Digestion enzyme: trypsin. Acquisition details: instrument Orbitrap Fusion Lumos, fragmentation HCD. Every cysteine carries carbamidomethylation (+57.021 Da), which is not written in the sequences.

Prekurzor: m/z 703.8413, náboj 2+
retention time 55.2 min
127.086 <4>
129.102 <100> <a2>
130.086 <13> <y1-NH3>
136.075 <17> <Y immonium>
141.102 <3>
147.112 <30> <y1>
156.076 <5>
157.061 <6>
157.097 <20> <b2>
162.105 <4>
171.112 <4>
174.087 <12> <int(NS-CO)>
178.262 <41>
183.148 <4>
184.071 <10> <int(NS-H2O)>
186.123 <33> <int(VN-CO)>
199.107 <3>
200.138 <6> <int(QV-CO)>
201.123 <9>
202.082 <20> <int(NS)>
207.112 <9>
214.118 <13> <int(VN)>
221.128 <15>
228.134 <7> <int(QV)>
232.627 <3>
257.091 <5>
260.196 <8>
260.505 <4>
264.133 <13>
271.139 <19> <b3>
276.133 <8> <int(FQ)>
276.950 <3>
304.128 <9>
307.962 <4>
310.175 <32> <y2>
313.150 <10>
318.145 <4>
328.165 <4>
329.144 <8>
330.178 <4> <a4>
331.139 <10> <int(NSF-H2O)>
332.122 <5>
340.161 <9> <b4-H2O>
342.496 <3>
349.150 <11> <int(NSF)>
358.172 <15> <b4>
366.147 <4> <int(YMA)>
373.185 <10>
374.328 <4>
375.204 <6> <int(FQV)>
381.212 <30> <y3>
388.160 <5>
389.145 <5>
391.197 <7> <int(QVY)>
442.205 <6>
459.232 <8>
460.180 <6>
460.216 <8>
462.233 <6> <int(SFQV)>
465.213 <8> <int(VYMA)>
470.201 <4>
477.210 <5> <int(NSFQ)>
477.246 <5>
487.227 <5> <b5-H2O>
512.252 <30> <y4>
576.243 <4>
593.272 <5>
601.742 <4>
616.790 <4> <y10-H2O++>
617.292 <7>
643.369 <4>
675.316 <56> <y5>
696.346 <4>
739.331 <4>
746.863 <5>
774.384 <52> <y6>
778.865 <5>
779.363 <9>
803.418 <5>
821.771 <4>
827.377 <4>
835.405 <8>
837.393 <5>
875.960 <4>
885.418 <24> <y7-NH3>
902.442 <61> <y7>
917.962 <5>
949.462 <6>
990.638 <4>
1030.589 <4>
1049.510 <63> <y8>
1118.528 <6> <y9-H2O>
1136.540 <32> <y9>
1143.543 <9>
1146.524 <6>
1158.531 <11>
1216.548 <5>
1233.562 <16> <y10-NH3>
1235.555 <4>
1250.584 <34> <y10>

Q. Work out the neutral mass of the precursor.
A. Evaluating 2 × (m/z − 1.00728) gives 1405.668 Da.

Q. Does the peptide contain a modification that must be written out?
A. No, none to report.

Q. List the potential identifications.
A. GVNSFQVYMAYK
Estimated probability: 0.99

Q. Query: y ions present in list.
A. y1, y2, y3, y4, y5, y6, y7, y8, y9 and y10.

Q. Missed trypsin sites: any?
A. Count: 0.

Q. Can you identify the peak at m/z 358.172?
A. Peak m/z 358.172 -> b4: the first 4 residues (GVNS), charge 1+.

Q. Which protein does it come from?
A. Dihydropyrimidinase-related protein 1 (CRMP1, A0A2I3MUP5, Papio anubis), residues 274 to 285.